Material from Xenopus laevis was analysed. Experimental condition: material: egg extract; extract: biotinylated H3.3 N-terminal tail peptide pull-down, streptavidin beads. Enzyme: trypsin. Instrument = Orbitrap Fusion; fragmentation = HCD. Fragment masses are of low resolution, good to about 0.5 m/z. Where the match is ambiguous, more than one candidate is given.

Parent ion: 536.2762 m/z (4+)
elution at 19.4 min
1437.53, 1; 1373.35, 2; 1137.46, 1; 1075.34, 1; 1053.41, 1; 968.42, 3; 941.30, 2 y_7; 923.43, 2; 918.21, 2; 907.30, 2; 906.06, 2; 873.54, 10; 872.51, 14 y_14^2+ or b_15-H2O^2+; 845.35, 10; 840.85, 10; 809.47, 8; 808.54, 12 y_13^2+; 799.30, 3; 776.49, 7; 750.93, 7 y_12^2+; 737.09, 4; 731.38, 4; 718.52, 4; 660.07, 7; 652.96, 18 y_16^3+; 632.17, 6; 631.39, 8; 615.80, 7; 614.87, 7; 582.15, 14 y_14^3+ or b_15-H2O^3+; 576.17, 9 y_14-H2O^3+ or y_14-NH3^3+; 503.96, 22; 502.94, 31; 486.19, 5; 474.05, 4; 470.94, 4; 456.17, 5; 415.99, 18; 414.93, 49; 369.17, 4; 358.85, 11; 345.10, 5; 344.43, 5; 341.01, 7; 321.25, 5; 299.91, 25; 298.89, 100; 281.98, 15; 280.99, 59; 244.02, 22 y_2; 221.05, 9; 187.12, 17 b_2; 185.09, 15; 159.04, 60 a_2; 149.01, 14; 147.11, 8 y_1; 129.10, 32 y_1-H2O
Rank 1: SVLVKDTQAMKEM[+15.9949]HFHPK
Posterior probability: 75%
Also possible: SVLVKDTQAM[+15.9949]KEMHFHPK - 10%